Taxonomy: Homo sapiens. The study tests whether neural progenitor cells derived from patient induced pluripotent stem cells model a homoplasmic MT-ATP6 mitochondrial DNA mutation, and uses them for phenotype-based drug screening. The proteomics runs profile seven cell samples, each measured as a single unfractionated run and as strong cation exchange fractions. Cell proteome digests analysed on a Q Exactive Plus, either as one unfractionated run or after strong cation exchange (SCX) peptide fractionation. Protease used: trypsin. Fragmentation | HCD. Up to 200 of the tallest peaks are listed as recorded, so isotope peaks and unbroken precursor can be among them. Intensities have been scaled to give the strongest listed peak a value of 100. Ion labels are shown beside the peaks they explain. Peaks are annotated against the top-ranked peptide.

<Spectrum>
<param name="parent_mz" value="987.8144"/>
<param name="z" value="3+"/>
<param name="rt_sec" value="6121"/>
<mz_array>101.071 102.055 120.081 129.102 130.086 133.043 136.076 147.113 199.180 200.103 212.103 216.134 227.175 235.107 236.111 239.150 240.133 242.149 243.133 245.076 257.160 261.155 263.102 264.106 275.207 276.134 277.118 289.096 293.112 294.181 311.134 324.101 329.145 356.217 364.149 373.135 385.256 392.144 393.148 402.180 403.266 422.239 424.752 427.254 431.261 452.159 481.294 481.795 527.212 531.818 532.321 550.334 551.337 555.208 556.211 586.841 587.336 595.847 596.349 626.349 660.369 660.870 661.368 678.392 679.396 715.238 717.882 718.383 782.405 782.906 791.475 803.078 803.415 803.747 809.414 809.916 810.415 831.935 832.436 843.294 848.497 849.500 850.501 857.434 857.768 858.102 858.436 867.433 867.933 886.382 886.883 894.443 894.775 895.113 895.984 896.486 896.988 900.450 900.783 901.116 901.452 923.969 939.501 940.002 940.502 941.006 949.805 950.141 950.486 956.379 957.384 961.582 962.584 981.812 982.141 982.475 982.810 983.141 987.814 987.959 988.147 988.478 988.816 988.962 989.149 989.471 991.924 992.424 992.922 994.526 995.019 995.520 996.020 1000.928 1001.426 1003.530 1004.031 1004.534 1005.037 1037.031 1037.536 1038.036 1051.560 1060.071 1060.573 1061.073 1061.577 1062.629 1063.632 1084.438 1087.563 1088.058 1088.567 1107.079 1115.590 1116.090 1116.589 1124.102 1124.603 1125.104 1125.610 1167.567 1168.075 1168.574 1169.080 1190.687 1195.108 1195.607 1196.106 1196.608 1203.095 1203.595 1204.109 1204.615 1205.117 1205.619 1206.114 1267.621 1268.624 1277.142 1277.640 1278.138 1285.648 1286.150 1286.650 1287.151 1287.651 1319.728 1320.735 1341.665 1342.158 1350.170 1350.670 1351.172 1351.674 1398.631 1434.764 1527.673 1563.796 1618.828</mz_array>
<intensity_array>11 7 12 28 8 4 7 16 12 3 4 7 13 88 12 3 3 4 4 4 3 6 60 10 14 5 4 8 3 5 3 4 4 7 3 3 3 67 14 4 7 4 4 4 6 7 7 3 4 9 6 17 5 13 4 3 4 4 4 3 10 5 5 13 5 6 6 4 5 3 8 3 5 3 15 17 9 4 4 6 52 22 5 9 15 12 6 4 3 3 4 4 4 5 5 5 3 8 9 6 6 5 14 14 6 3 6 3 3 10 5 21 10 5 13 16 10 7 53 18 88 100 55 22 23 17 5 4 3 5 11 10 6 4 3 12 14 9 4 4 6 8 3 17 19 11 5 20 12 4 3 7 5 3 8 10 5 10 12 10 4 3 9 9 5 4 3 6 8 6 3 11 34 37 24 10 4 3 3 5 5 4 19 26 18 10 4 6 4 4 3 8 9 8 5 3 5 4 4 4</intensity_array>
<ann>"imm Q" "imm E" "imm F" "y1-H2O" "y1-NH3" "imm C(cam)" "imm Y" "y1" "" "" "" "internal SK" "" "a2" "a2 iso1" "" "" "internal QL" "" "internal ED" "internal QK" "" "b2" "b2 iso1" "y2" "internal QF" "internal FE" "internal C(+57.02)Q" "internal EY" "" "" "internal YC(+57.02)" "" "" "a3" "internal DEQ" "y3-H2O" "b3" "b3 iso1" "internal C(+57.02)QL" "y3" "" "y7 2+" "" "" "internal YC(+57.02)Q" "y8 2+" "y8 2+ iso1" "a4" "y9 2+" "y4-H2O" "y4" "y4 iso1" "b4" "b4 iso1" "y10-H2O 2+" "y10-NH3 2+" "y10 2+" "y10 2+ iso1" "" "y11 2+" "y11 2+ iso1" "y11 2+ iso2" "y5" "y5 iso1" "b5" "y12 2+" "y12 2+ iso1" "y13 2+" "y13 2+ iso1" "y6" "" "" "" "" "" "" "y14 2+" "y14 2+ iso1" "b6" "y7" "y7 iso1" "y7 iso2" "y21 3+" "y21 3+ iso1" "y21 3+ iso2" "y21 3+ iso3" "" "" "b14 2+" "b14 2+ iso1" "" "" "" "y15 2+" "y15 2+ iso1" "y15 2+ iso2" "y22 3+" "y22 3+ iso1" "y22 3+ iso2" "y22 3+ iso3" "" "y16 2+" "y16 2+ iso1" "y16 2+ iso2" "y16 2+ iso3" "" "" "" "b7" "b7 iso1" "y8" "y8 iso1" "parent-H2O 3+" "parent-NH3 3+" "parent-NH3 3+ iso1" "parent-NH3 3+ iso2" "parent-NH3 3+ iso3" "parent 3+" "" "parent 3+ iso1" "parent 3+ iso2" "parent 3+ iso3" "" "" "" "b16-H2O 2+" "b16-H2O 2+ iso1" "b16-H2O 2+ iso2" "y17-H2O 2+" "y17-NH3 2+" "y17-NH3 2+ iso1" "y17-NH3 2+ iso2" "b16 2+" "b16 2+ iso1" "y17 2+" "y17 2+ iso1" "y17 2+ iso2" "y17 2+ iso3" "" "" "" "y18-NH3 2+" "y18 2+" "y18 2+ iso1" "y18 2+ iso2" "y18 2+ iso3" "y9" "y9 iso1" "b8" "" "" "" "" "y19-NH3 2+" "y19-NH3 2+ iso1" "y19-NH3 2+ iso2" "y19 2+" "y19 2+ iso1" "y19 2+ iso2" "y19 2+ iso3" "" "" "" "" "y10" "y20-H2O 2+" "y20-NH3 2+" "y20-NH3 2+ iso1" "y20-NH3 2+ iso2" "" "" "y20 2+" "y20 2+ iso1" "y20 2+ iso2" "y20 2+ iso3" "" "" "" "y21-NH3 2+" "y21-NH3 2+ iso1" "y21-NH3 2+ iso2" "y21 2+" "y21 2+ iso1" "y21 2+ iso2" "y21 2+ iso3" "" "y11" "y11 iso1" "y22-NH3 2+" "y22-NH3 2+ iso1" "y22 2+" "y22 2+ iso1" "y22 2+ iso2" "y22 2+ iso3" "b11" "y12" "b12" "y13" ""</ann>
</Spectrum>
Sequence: DFEYC(+57.02)QLQSKVEDEQTLGLQFQKK (99%)
Calculated monoisotopic mass: 2960.4226 Da
Precursor error: -0.4 ppm
Protein: Myosin-3 (MYH3, P11055)
Position in protein: 1085-1108
Species: Homo sapiens
Stretches of unproven order: D1-F2